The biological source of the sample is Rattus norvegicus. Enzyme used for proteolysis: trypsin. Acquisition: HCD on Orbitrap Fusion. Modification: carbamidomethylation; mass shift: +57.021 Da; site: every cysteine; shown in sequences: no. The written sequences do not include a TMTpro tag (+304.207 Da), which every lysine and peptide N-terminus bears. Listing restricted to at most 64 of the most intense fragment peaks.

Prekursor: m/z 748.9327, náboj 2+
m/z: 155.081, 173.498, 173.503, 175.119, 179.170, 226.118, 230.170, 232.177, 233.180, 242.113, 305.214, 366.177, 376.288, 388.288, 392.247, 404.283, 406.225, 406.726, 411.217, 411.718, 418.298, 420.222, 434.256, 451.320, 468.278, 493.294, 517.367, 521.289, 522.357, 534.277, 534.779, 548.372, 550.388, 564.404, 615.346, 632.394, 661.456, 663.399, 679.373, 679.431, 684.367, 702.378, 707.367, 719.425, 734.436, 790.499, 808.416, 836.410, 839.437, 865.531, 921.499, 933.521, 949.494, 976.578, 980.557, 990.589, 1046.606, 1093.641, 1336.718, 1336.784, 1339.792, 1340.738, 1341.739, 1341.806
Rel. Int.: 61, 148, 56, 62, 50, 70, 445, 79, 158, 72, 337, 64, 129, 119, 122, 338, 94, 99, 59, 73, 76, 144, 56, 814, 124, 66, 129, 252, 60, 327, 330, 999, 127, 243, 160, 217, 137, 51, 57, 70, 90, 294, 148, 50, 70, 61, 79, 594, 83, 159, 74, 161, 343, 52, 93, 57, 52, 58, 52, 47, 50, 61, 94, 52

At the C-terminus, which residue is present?
Lysine, symbol K.

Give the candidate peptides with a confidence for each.
SEWELPK
Probability: 99%

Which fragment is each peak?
[(305.21, "cleaved tag"), (392.25, "b1"), (451.32, "y1"), (493.29, "a2"), (521.29, "b2"), (548.37, "y2"), (661.46, "y3"), (679.37, "a3"), (707.37, "b3"), (790.50, "y4"), (808.42, "a4"), (836.41, "b4"), (921.50, "a5"), (949.49, "b5"), (976.58, "y5")]

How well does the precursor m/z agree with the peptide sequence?
Against the calculated m/z of 748.9339, the error is -1.6 ppm.

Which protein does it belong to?
Rho GTPase-activating protein 12 (Arhgap12, A0A8I6AN18), residues 381 to 387.

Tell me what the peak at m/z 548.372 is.
The annotation at m/z 548.372 is y2, which stands for the last 2 residues (PK), charge 1+.

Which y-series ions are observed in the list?
y1, y2, y3, y4 and y5.